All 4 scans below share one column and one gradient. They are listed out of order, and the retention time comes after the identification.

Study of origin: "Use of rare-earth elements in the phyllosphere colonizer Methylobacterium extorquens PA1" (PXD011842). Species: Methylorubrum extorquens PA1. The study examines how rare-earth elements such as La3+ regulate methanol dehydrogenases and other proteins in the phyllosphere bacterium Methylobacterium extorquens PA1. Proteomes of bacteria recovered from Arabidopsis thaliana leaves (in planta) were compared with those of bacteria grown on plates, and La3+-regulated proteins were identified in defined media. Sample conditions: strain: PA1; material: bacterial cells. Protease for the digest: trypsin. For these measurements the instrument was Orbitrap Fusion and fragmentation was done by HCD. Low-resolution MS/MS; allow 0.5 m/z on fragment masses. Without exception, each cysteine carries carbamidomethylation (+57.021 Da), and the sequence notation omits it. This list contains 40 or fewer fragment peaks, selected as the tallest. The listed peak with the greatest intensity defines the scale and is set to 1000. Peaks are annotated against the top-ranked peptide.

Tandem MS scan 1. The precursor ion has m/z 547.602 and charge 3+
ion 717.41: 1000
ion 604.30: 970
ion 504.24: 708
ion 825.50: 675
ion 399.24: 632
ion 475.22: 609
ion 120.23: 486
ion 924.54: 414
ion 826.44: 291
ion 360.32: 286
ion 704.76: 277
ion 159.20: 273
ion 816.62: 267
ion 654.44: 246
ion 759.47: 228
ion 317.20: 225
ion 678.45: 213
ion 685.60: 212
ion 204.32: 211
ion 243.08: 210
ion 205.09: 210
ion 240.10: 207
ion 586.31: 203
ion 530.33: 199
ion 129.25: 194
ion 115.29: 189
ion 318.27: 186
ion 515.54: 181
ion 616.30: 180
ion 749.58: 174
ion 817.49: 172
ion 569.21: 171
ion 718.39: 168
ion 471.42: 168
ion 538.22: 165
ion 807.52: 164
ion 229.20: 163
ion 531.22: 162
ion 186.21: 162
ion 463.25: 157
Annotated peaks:
  360.32 y3 +NAR
  475.22 y4 +D
  604.30 y5 +E
  717.41 y6 +L
  816.62 y7 +V
  159.20 b2 +TG
  678.45 b6
  825.50 b7 +F
  924.54 b8 +V
  229.20 y2-NH3
  586.31 y5-H2O
  807.52 b7-H2O
  120.23 imm F
  718.39 y6 13C
  817.49 y7 13C
  826.44 b7 13C
Assignment: TGEKDFFVLEDNAR (prob. 99%)
Recorded at 56.0 min

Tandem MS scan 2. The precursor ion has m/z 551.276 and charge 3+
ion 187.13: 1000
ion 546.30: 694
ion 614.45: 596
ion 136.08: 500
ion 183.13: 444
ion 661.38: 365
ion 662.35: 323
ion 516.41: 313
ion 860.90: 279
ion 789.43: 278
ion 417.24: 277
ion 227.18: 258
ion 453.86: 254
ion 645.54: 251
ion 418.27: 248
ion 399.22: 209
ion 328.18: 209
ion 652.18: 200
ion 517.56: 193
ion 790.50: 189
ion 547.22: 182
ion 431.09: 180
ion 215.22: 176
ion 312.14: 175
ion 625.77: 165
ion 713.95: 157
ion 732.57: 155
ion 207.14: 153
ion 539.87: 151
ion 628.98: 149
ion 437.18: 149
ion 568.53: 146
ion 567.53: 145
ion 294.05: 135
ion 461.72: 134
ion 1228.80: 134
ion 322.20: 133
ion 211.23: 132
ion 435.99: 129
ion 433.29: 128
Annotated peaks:
  546.30 y5
  661.38 y6 +D
  789.43 y8 +GA
  431.09 y9^2+ +A
  215.22 b2 +VD
  328.18 b3 +L
  625.77 b13^2+
  187.13 a2
  136.08 imm Y
  547.22 y5 13C
Assignment: VDLVAMYAGADGSQVR (prob. 99%)
Recorded at 69.2 min

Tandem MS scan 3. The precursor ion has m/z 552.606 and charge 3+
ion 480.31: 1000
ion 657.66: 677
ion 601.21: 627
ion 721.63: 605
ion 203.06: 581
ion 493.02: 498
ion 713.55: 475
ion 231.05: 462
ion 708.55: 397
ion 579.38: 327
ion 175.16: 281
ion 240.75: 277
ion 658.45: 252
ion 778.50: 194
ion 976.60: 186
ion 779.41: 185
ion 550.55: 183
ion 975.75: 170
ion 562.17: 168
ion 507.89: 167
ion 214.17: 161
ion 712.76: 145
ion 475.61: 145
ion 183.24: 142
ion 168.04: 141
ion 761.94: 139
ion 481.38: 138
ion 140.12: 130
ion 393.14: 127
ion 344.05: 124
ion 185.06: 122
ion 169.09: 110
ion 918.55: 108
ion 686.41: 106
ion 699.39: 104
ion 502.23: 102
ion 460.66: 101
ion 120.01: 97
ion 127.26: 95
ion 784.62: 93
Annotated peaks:
  175.16 y1 +R
  480.31 y4 +PAH
  240.75 y4^2+
  579.38 y5 +V
  708.55 y6 +E
  918.55 y8 +PI
  562.17 y10^2+ +FG
  713.55 y13^2+ +SDT
  231.05 b2 +TE
  203.06 a2
  120.01 imm F
  481.38 y4 13C
Assignment: TESDTFGPIEVPAHR (prob. 99%)
Recorded at 50.8 min

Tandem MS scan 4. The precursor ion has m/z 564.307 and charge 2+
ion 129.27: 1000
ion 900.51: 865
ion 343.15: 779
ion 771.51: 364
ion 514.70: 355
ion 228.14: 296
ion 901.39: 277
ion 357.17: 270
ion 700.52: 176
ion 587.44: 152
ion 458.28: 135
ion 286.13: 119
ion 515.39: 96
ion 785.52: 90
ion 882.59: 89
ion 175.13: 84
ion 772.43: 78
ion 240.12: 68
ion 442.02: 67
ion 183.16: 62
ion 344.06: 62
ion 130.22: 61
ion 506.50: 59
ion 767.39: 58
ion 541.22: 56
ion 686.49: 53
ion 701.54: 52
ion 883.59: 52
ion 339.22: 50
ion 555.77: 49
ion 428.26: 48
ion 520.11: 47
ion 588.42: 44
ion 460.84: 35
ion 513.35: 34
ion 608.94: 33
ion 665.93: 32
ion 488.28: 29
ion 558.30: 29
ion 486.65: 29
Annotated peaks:
  175.13 y1 +R
  343.15 y3 +PA
  458.28 y4 +D
  587.44 y5 +E
  700.52 y6 +L
  771.51 y7 +A
  900.51 y8 +E
  514.70 y9^2+ +K
  228.14 b2 +VK
  357.17 b3 +E
  428.26 b4 +A
  541.22 b5 +L
  785.52 b7 +ED
  882.59 b8 +P
  339.22 b3-H2O
  767.39 b7-H2O
  513.35 a5
  588.42 y5 13C
  701.54 y6 13C
  772.43 y7 13C
  901.39 y8 13C
Assignment: VKEALEDPAR (prob. 99%)
Recorded at 17.7 min